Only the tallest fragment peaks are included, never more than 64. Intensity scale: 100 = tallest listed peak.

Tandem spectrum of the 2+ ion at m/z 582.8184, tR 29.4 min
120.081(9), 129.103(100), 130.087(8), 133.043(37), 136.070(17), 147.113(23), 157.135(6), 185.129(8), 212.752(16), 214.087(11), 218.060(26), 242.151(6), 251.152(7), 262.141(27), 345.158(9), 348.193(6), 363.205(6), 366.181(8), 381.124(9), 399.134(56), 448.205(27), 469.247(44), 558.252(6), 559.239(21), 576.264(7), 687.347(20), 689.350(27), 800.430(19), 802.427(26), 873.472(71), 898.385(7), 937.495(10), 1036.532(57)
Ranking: {"KYALLQGEDK": "99%"}
Modifications: none
Chemical formula: C52H85N13O17
Share of listed intensity explained: 59%
Bond coverage: 8 of 9
Source protein: Glycine--tRNA ligase beta subunit (glyS, Q57EW1)
Protein positions: 456-465
Precursor neutral mass: 1163.622 Da
Marked peaks:
m/z 129.10: y1-H2O
m/z 873.47: y8
m/z 1036.53: y9
m/z 448.21: y4
m/z 689.35: y6
m/z 262.14: y2
m/z 802.43: y7
m/z 147.11: y1
m/z 559.24: y5-NH3
m/z 185.13: int(AL)
m/z 130.09: y1-NH3
m/z 576.26: y5
m/z 558.25: y5-H2O
m/z 363.21: b3
m/z 157.14: int(AL-CO)
m/z 348.19: int(YAL)
m/z 242.15: int(LQ)

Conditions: The sample material stems from Brucella abortus. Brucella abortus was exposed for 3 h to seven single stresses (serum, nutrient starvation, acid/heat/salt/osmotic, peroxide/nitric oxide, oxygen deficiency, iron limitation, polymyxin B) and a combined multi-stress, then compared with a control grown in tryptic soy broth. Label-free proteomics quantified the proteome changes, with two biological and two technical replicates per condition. Conditions of this sample: strain: 104-M; material: cells. The digesting enzyme was trypsin. Acquired on Q Exactive.